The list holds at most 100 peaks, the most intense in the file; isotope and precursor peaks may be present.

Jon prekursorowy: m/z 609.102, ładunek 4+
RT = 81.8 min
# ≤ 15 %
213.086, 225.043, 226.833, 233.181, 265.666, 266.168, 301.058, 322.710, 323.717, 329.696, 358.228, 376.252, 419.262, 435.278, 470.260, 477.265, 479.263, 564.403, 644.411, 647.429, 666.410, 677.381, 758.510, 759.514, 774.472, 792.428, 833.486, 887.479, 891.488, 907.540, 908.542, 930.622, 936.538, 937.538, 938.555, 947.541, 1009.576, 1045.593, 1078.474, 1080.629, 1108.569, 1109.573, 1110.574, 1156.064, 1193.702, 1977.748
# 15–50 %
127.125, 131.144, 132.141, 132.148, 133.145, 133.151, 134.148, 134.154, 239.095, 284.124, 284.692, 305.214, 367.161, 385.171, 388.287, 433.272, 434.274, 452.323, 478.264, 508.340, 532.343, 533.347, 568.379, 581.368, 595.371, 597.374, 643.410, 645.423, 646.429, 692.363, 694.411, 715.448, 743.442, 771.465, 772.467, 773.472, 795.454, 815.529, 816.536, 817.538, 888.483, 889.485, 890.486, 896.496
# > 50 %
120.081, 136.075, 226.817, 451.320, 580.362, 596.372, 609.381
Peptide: K[+304.2071]YFPDATILALTTNEK[+304.2071] (90%); else [+304.2071]-KYFPDATILALTTNEK[+304.2071] (5%)
These differ only in where the modification sits.
PTMs: a TMTpro tag on K1 and a TMTpro tag on K16
Elemental formula: C100[13C]14H183N21[15N]4O32
Calculated mass: 2432.3812 Da
Share of listed intensity explained: 44%
Precursor neutral mass: 2432.379 Da
Fragment assignments under the best match: [(451.320, "y1+"), (580.362, "y2+"), (694.411, "y3+"), (795.454, "y4+"), (896.496, "y5+"), (1009.576, "y6+"), (1080.629, "y7+"), (1193.702, "y8+"), (596.372, "b2+"), (743.442, "b3+"), (478.264, "b5++"), (677.381, "b9++"), (568.379, "a2+"), (715.448, "a3+"), (284.124, "internal PDA"), (385.171, "internal PDAT"), (120.081, "Imm-F"), (136.075, "Imm-Y"), (305.214, "tag ion"), (127.125, "reporter ion"), (131.144, "reporter ion"), (132.141, "reporter ion"), (132.148, "reporter ion"), (133.145, "reporter ion"), (133.151, "reporter ion"), (134.148, "reporter ion"), (134.154, "reporter ion"), (452.323, "y1+ isotope"), (581.368, "y2+ isotope"), (597.374, "b2+ isotope")]

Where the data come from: Digested with trypsin. The mass spectrometer was Orbitrap Fusion Lumos.